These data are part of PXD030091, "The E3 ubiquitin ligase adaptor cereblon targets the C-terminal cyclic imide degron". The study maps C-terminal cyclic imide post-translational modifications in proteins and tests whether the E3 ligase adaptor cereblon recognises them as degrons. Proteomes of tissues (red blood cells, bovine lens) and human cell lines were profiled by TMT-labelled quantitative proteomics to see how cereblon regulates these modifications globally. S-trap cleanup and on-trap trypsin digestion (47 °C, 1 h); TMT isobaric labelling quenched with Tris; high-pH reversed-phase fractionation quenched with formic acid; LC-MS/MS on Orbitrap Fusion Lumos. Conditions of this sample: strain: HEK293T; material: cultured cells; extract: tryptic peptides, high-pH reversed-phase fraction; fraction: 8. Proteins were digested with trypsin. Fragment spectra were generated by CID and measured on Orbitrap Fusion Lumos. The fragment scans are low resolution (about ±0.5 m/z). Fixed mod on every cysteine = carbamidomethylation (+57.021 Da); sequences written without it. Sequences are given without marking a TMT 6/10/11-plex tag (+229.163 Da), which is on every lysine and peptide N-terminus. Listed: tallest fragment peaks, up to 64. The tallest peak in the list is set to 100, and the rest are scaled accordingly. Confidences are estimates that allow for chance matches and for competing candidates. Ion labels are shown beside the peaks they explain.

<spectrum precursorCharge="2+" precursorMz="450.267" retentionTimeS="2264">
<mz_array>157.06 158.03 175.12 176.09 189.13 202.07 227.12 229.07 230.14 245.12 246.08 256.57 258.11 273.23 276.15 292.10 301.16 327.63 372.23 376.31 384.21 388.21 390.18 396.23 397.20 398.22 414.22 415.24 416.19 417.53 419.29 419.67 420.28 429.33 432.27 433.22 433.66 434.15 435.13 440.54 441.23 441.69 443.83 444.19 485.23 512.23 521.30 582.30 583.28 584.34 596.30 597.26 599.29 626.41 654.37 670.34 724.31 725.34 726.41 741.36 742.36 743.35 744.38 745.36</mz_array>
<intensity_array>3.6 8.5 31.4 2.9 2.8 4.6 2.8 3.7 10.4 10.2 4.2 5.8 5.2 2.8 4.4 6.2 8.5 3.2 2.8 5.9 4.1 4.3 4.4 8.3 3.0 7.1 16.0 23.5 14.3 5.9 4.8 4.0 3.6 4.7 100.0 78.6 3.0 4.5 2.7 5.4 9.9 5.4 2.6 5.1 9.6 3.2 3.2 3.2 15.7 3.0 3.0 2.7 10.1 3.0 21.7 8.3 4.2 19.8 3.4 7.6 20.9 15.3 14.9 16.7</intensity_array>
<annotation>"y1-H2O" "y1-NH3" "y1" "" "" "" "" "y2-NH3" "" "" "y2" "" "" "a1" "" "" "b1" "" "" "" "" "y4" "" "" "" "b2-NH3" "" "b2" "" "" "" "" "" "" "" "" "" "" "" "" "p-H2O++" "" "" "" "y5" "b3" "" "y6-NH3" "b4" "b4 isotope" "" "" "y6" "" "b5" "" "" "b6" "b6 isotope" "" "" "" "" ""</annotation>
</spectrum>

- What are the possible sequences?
  ANPAAAR - 0.99

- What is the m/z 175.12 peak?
  It is y1 at m/z 175.12: the last residue (R), charge 1+.

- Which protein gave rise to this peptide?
  Treacle protein (TCOF1, Q13428, Homo sapiens), residues 792 to 798.